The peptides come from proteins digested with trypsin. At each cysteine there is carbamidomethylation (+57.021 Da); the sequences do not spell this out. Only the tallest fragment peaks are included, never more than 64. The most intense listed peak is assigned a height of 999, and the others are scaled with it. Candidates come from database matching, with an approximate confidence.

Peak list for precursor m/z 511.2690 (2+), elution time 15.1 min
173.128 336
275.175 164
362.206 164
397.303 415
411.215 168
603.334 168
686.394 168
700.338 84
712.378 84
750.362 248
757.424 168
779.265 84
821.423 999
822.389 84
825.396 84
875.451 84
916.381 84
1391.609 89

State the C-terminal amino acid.
The residue is lysine (K).

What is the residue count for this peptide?
Residue count: 9.

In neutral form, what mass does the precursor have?
A neutral mass of 1020.523 Da follows from (m/z − 1.00728) × 2.

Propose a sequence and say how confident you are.
1. TVAM(ox)QISQK [firm]

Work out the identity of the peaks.
173.128 (a2), 275.175 (y2), 362.206 (y3), 411.215 (y7++), 603.334 (y5), 686.394 (y6-CH4SO), 750.362 (y6), 757.424 (y7-CH4SO), 821.423 (y7), 875.451 (b8)

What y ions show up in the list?
y2, y3, y5, y6 and y7.

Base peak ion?
It is y7 at m/z 821.423: the last 7 residues (AMQISQK), charge 1+.

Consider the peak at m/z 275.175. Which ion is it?
Peak at m/z 275.175, assigned y2: the last 2 residues (QK), charge 1+.

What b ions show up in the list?
b8.